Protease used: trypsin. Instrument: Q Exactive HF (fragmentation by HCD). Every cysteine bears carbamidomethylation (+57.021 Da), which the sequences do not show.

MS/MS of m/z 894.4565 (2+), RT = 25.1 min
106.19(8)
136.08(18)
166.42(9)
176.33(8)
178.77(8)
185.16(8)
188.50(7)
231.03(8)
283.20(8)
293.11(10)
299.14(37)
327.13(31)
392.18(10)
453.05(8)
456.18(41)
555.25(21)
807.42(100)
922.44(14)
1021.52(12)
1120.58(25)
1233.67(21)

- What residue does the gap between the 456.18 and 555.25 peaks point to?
  The two peaks differ by 99.07; this matches valine (V), residue mass 99.07.

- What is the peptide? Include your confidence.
  YYEVIVVDPNHNGIR
Est. probability: 99%

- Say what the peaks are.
  807.42 (y7) | 456.18 (b3) | 299.14 (a2) | 327.13 (b2) | 1120.58 (y10) | 1233.67 (y11) | 555.25 (b4) | 136.08 (Y immonium) | 922.44 (y8) | 1021.52 (y9) | 392.18 (internal YEV) | 293.11 (internal YE)

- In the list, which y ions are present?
  y7, y8, y9, y10 and y11.